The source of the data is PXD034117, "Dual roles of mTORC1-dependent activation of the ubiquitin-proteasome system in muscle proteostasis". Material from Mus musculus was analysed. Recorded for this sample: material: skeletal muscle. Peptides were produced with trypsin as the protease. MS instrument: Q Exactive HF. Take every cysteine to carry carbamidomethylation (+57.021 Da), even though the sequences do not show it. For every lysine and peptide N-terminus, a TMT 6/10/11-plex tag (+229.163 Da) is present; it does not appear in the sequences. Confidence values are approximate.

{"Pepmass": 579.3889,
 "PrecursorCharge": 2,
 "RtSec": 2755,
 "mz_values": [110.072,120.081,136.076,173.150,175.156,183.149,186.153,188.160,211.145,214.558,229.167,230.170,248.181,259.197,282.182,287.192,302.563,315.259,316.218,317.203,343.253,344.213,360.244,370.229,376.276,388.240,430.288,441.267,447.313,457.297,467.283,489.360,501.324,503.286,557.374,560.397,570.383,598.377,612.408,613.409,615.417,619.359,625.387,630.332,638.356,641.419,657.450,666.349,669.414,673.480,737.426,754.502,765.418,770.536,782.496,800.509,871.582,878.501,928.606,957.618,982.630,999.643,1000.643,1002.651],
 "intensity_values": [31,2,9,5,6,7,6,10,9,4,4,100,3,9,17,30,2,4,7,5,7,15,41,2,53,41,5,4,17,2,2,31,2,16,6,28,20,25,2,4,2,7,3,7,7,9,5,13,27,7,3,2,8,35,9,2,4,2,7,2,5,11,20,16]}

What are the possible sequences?
GTPLALK
Est. probability: 0.99
Other candidates: n/a

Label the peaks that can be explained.
230.170 (tag ion) | 376.276 (y1+) | 360.244 (a2+) | 388.240 (b2+) | 770.536 (y5+) | 489.360 (y2+) | 287.192 (b1+) | 560.397 (y3+) | 669.414 (b5+) | 598.377 (b4+) | 570.383 (prec-H2O++) | 282.182 (internal-PLA) | 641.419 (a5+) | 211.145 (internal-PL) | 782.496 (b6+) | 259.197 (a1+) | 183.149 (internal-PL-CO) | 673.480 (y4+) | 871.582 (y6+) | 370.229 (b2-H2O+) | 754.502 (a6+) | 467.283 (b3-H2O+) | 457.297 (a3+)

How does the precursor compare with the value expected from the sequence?
+4.1 ppm, based on a calculated m/z of 579.3865.